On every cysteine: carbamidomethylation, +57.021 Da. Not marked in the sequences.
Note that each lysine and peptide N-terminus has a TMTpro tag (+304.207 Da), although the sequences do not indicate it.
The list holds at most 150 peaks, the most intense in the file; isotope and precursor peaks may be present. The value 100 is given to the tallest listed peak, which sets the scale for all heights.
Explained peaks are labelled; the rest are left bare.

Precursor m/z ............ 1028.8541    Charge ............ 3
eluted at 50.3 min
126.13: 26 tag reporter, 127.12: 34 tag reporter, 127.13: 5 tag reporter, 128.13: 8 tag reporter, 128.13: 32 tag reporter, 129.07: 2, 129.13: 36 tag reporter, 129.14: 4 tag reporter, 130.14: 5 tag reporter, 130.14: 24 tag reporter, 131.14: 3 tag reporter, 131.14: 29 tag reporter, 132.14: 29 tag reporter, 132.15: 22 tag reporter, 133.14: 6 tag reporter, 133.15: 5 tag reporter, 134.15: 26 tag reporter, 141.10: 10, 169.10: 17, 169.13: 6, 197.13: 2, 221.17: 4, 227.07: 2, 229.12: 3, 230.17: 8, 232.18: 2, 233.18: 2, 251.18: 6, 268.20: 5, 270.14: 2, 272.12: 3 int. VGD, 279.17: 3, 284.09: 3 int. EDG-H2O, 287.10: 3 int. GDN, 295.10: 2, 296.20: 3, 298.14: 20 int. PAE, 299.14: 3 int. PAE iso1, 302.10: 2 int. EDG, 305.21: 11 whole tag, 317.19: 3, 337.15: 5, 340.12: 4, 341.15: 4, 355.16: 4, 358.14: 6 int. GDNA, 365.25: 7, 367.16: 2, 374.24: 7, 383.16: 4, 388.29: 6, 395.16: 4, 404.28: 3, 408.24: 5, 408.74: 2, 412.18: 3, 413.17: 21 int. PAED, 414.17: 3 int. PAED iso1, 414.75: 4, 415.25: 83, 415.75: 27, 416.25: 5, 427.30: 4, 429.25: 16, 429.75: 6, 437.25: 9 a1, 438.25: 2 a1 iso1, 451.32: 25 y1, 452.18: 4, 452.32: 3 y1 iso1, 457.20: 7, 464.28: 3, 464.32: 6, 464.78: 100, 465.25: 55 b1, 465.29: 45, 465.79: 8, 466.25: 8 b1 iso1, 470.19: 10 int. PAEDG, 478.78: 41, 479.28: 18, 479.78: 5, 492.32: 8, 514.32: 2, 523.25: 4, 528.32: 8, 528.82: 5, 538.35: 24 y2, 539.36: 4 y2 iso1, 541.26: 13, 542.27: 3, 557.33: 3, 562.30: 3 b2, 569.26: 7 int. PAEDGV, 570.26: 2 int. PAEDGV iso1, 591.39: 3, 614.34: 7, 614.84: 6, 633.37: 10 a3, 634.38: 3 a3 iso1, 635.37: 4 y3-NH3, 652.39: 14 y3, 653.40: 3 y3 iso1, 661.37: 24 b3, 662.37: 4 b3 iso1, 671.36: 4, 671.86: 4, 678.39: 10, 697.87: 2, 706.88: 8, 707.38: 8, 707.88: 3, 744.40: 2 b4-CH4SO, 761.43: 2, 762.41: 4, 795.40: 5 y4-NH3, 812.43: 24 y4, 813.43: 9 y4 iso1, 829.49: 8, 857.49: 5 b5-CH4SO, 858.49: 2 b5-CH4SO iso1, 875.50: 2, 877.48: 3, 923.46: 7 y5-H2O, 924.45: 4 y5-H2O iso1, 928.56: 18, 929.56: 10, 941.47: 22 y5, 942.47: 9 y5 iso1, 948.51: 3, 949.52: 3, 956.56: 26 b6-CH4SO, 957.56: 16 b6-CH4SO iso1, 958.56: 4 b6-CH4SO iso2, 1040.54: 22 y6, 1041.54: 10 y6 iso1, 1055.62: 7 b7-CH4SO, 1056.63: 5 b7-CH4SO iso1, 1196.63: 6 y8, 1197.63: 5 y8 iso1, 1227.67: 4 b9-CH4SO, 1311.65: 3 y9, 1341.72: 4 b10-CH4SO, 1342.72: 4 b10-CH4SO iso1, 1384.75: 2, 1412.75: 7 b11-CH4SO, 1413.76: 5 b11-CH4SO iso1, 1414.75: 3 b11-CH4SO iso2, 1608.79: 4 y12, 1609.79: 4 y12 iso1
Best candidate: CPVM[+15.9949]LVVGDNAPAEDGVVECNSK, probability 90%
Modifications: oxidation on M4
Elemental formula: C117[13C]14H216N30[15N]4O44S3
Calculated monoisotopic mass: 3083.5223 Da
Mass error: +5.9 ppm
Bonds covered: 12 of 22
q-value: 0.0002
Species: Rattus norvegicus

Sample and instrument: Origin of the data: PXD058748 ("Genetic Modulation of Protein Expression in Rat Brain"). The sample was taken from Rattus norvegicus. Peptides were produced with trypsin as the protease. Instrument = Orbitrap Fusion; fragmentation = HCD.